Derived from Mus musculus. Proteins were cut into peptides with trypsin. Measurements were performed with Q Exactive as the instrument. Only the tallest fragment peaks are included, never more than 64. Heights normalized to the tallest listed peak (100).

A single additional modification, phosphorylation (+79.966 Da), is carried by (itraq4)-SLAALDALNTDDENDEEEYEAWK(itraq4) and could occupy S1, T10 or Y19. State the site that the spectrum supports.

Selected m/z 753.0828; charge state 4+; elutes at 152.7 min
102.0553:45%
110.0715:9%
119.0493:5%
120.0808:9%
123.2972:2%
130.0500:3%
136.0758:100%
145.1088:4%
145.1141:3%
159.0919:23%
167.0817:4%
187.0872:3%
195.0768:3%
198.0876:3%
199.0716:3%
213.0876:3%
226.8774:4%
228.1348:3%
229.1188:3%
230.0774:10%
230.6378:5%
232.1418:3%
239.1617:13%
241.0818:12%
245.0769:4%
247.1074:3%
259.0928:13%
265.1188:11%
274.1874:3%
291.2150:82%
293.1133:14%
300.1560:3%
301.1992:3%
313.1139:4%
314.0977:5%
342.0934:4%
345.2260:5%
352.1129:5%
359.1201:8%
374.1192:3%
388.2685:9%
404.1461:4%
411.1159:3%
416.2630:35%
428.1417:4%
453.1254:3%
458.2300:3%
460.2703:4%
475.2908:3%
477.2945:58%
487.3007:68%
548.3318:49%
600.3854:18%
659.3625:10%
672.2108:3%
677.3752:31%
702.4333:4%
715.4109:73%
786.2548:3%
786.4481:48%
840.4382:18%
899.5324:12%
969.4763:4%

T10 bears the modification, and the peptide is (itraq4)-SLAALDALNT(ph)DDENDEEEYEAWK(itraq4). A modification at T10 accounts for b4 at 487.3007, b6 at 715.4109 and b7 at 786.4481, whereas one at S1 does not. y5 at 840.4382 and y6 at 969.4763 can be explained by T10 but not by Y19.

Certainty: 0.99
Explained peaks: immonium E (102.0553), immonium Y (136.0758), cleaved tag (145.1088), immonium W (159.0919), internal-LN (228.1348), internal-LD (229.1188), internal-ND (230.0774), y2-NH3++ (230.6378), b1 (232.1418), internal-EE-H2O (241.0818), internal-DE (245.0769), internal-EE (259.0928), internal-EY-CO (265.1188), y1-NH3 (274.1874), y1 (291.2150), internal-EY (293.1133), internal-ALD (300.1560), b2 (345.2260), internal-DEN (359.1201), internal-DEE (374.1192), a3 (388.2685), b3 (416.2630), y2-NH3 (460.2703), y2 (477.2945), b4 (487.3007), y3 (548.3318), b5 (600.3854), y4-H2O (659.3625), y4 (677.3752), b6 (715.4109), b7 (786.4481), y5 (840.4382), b8 (899.5324), y6 (969.4763)